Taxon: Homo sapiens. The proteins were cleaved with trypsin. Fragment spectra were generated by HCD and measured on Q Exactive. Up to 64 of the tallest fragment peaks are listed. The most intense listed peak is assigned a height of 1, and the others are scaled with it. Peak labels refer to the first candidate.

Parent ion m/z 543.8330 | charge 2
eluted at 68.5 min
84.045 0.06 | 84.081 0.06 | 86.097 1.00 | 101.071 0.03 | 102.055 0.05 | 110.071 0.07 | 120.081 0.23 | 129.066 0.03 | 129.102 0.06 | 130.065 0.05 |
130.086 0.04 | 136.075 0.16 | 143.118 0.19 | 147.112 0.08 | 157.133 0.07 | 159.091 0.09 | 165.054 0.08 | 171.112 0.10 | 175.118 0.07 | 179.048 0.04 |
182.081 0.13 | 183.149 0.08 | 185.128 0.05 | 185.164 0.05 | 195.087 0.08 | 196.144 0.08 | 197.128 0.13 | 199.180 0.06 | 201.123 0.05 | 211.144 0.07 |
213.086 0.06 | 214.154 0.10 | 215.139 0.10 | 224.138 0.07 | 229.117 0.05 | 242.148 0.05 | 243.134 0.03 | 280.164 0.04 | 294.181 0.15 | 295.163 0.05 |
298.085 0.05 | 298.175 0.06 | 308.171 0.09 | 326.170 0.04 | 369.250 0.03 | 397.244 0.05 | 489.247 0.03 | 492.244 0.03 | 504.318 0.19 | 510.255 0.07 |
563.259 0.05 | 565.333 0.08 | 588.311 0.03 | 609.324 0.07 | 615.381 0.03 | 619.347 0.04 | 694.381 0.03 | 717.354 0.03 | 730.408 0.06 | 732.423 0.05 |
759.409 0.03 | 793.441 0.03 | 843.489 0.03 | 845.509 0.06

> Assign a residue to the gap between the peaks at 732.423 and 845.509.
The residue matching the gap of 113.086 is leucine or isoleucine (L/I), residue mass 113.084.

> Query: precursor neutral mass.
A neutral mass of 1085.651 Da follows from (m/z − 1.00728) × 2.

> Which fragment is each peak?
147.112 (y1), 294.181 (y2), 504.318 (y4), 619.347 (y5), 732.423 (y6), 845.509 (y7), 242.148 (b2), 129.102 (y1-H2O), 130.086 (y1-NH3), 224.138 (b2-H2O), 565.333 (b5-H2O), 101.071 (a1), 214.154 (a2), 183.149 (internal PI-CO), 201.123 (internal LD-CO), 211.144 (internal PI), 213.086 (internal DP), 229.117 (internal LD), 326.170 (internal LDP), 84.045 (immonium Q-NH3), 84.081 (immonium K-NH3), 86.097 (immonium L/I), 120.081 (immonium F)

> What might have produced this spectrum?
QLILDPIFK
Reliability: confident

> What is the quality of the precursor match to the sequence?
From the calculated m/z, 543.8315, an error of +2.7 ppm follows.